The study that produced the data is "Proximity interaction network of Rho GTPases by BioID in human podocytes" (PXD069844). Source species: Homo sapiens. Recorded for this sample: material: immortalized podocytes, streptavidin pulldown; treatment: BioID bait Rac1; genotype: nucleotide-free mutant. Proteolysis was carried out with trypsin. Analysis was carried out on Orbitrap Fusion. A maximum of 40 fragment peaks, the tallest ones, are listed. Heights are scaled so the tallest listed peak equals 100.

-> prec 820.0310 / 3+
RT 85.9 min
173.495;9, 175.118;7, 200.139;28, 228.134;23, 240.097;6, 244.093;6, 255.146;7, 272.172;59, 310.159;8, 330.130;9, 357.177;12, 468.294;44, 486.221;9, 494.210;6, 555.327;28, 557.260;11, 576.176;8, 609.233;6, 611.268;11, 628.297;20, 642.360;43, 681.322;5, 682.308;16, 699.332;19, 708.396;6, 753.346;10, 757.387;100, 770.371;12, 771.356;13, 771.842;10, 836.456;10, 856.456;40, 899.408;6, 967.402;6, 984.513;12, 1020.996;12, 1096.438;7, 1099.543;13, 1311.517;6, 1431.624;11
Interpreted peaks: 175.12 is y1 +R; 272.17 is y2 +P; 468.29 is y4 +PV; 555.33 is y5 +S; 642.36 is y6 +S; 757.39 is y7 +D; 856.46 is y8 +V; 984.51 is y9 +Q; 1099.54 is y10 +D; 1431.62 is y14; 228.13 is b2 +NL; 357.18 is b3 +E; 486.22 is b4 +E; 557.26 is b5 +A; 628.30 is b6 +A; 699.33 is b7 +A; 770.37 is b8 +A; 899.41 is b9 +E; 255.15 is y2-NH3; 611.27 is b6-NH3; 681.32 is b7-H2O; 682.31 is b7-NH3; 753.35 is b8-NH3; 200.14 is a2; 244.09 is int DQ; 330.13 is int EEA
Candidates, best first:
  NLEEAAAAEQGGGC(+58.01)DQVDSSPVPR (99%)
Theoretical neutral mass: 2457.0714 Da
Share of listed intensity explained: 83%
Cleavages seen: 18 of 23
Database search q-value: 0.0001
Protein match: Inner nuclear membrane protein Man1 (LEMD3, Q9Y2U8)
Location: 333-356
Taxon: Homo sapiens
Measured neutral mass: 2457.071 Da
Residues the ladder does not order: N1-L2, G11-C14, P21-V22